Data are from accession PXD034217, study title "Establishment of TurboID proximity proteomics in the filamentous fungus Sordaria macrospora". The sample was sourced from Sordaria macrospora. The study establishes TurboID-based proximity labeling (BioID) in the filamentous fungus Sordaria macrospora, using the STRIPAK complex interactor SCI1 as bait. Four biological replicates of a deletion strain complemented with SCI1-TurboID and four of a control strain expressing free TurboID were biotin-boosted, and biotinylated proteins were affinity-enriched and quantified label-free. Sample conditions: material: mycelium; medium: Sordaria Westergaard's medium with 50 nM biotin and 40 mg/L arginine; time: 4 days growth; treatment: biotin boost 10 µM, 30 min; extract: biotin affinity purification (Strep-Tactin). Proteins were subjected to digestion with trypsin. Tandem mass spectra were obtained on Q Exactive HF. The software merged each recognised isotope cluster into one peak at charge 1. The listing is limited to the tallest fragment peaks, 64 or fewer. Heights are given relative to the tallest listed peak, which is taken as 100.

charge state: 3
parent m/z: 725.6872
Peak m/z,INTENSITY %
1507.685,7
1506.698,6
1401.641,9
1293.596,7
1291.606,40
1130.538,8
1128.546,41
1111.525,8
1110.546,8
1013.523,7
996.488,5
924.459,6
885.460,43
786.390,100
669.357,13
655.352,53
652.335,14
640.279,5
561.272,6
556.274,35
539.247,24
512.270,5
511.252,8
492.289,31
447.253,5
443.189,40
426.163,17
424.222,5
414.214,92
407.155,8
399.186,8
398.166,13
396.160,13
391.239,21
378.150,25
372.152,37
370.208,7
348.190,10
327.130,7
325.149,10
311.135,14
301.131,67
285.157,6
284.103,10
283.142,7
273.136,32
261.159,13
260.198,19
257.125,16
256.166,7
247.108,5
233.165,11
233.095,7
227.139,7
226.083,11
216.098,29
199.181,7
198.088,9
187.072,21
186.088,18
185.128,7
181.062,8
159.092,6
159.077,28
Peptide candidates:
  DANAALLSQYS(+27.99)QVMYTMLK | 90%
Modifications: formylation on S11; Calculated mass: 2174.0388 Da; Backbone bonds with an ion: 14 of 18; Protein match: Uncharacterized protein (SMACR_05559, A0A8S8ZTV1); Organism: Sordaria macrospora; Observed mass: 2174.040 Da
Annotation: 159.077 = a2 | 185.128 = int. AL | 186.088 = int. AN | 187.072 = b2 | 198.088 = int. SQ-H2O | 216.098 = int. SQ | 233.095 = int. TM | 256.166 = int. AAL | 257.125 = int. ANA | 260.198 = y2 | 370.208 = int. NAAL | 372.152 = b4 | 378.150 = int. MYT-H2O | 391.239 = y3 | 396.160 = int. MYT | 407.155 = int. QYS(+27.99) | 426.163 = b5-NH3 | 443.189 = b5 | 492.289 = y4 | 539.247 = b6-NH3 | 556.274 = b6 | 652.335 = b7-NH3 | 655.352 = y5 | 669.357 = b7 | 786.390 = y6 | 885.460 = y7 | 996.488 = y8-NH3 | 1013.523 = y8 | 1110.546 = y9-H2O | 1111.525 = y9-NH3 | 1128.546 = y9 | 1291.606 = y10 | 1401.641 = y11-H2O | 1506.698 = y12